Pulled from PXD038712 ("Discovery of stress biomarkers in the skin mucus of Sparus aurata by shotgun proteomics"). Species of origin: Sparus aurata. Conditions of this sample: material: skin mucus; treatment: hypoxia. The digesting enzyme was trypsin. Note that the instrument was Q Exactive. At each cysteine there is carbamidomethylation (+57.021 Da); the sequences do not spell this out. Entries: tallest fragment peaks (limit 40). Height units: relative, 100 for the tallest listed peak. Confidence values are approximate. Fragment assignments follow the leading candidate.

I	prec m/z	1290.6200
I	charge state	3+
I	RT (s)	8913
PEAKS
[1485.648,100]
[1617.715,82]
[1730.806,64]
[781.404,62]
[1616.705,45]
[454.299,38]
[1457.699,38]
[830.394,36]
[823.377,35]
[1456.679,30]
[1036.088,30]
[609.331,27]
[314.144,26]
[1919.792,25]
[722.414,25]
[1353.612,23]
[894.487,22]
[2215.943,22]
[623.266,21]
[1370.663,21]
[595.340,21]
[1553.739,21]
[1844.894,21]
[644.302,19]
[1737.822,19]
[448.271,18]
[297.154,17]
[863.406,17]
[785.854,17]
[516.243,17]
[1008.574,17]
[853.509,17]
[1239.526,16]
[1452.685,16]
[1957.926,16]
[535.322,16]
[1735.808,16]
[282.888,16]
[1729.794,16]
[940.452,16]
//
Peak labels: y5 623.266; y7 823.377; y12 1485.648; y16 1919.792; y19 2215.943; b3 314.144; b8 853.509; b6-H2O 609.331; b7-H2O 722.414; internal-PAQ 297.154; internal-PSTMLN 644.302
Suggested sequence: NAQLLSLISAPSTMLNPAQSDTMPCEYLSLDTMEK (prob. 60%)